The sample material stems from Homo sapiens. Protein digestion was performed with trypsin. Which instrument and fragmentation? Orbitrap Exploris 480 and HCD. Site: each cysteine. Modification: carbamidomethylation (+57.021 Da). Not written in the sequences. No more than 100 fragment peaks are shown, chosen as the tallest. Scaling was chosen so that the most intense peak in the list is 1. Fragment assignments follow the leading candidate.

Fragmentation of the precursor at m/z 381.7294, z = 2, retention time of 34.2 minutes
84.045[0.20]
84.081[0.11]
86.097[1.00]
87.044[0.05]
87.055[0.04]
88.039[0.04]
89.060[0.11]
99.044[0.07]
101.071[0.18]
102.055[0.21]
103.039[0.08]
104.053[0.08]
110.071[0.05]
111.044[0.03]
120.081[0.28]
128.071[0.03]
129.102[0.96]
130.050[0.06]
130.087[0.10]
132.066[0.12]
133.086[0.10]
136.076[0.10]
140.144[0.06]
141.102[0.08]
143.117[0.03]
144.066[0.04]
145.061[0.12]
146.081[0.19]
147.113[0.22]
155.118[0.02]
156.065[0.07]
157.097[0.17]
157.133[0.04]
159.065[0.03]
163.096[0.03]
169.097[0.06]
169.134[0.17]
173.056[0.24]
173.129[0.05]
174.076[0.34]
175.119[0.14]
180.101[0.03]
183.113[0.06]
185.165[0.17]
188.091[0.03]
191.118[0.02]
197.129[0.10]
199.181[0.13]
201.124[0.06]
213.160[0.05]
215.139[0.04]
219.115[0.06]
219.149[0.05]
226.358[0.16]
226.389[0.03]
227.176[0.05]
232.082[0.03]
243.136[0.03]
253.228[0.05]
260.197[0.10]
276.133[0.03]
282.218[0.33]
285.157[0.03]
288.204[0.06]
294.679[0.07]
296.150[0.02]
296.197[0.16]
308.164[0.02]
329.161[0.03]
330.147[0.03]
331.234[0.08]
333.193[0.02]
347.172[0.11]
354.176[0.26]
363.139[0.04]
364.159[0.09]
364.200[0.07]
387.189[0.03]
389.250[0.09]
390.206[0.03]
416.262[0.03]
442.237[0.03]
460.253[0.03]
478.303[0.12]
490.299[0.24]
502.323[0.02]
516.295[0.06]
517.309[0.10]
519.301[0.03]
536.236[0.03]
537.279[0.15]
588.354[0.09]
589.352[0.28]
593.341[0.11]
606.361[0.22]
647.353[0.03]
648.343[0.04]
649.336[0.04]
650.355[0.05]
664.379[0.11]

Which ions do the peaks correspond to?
{"Imm-Q-NH3": 84.045, "Imm-K-NH3": 84.081, "Imm-L/I": 86.097, "Imm-Q": 101.071, "Imm-F": 120.081, "a2": 129.102, "y1-NH3": 130.087, "y1": 147.113, "b2": 157.097, "y2": 260.197, "b3": 285.157, "y3": 331.234, "internal QFA": 347.172, "internal QFAL": 460.253, "y4": 478.303, "y5": 606.361}

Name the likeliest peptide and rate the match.
1. GVQFALK (prob. 0.95)

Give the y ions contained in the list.
y1, y2, y3, y4 and y5.

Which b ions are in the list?
b2 and b3.

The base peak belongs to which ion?
The signal at m/z 86.097 corresponds to Imm-L/I, namely the immonium ion of leucine or isoleucine.